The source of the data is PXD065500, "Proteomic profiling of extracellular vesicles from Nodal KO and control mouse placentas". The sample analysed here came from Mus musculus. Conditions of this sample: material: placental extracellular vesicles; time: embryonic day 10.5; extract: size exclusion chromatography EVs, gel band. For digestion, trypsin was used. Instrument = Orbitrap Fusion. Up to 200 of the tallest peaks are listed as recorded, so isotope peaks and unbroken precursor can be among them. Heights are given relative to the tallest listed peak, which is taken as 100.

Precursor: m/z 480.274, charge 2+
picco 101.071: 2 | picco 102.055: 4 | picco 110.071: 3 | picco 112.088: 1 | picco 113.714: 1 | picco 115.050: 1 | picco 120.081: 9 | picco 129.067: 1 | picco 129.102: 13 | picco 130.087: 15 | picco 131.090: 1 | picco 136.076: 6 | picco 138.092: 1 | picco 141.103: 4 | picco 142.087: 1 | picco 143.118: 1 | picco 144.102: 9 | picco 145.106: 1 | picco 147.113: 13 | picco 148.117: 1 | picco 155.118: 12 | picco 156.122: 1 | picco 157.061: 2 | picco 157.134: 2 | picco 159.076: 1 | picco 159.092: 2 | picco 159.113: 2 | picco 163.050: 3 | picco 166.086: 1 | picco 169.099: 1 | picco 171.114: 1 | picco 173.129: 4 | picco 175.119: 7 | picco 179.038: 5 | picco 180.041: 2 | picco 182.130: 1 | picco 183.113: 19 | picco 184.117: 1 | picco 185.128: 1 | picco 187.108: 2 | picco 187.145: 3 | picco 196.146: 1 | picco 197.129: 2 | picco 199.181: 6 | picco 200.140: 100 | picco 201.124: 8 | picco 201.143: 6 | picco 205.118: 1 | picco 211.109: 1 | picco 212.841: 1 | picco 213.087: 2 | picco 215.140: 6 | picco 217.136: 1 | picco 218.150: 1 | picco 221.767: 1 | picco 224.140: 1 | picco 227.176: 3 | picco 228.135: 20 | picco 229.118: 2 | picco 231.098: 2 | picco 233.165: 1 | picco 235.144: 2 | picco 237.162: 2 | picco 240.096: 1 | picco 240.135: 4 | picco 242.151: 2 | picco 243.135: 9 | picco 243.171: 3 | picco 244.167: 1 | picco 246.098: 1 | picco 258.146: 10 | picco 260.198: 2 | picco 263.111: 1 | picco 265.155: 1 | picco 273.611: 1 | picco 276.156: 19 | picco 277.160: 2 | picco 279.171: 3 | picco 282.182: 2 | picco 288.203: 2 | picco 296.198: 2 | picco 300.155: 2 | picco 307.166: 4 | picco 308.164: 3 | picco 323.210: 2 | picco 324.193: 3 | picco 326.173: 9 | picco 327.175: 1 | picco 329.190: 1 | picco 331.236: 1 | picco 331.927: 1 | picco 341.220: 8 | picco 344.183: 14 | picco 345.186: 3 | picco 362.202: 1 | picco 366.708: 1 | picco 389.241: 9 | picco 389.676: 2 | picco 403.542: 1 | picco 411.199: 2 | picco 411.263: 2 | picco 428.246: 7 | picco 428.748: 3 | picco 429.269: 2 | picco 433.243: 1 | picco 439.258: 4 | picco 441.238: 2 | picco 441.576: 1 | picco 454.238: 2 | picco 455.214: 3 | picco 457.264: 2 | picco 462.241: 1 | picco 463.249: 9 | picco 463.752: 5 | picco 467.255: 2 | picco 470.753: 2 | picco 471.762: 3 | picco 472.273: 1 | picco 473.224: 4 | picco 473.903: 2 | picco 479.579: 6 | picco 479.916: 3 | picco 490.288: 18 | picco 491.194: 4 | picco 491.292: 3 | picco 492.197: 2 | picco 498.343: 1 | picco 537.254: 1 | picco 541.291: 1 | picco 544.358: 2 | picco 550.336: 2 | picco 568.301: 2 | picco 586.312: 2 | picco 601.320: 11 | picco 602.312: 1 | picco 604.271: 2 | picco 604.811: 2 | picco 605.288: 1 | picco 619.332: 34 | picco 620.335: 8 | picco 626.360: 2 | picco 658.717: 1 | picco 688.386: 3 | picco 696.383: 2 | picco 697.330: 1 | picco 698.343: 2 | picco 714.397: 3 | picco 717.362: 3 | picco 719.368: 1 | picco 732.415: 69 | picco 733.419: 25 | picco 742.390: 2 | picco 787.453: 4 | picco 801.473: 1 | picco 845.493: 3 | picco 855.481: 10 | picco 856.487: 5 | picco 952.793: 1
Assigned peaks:
* 147.113 = y1
* 276.156 = y2
* 389.241 = y3
* 490.288 = y4
* 619.332 = y5
* 732.415 = y6
* 366.708 = y6(2+)
* 845.493 = y7
* 228.135 = b2
* 341.220 = b3
* 129.102 = y1-H2O
* 130.087 = y1-NH3
* 258.146 = y2-H2O
* 472.273 = y4-H2O
* 601.320 = y5-H2O
* 211.109 = b2-NH3
* 323.210 = b3-H2O
* 324.193 = b3-NH3
* 200.140 = a2
* 471.762 = prec-NH3(2+)
* 187.145 = int TI-CO
* 197.129 = int TI-H2O
* 199.181 = int LL-CO
* 213.087 = int ET-H2O
* 215.140 = int TI
* 227.176 = int LL
* 231.098 = int ET
* 243.135 = int LE
* 326.173 = int LET-H2O
* 344.183 = int LET
* 457.264 = int LLET
* 473.224 = int ETIE
* 102.055 = Imm-E
* 131.090 = y1-NH3 13C
* 148.117 = y1 13C
* 201.143 = a2 13C
* 277.160 = y2 13C
* 327.175 = int LET-H2O 13C
* 345.186 = int LET 13C
* 491.292 = y4 13C
* 620.335 = y5 13C
* 733.419 = y6 13C
Likeliest peptide: NLLETIEK
Assignment confidence: 0.99
PTMs: none
Calculated monoisotopic mass: 958.5335 Da
Matched intensity: 61%
Bonds covered: 7 of 7
Protein match: Prolactin-4A1 (Prl4a1, O35256)
Protein's organism: Mus musculus
Observed mass: 958.533 Da
Residues whose order the peaks leave open: none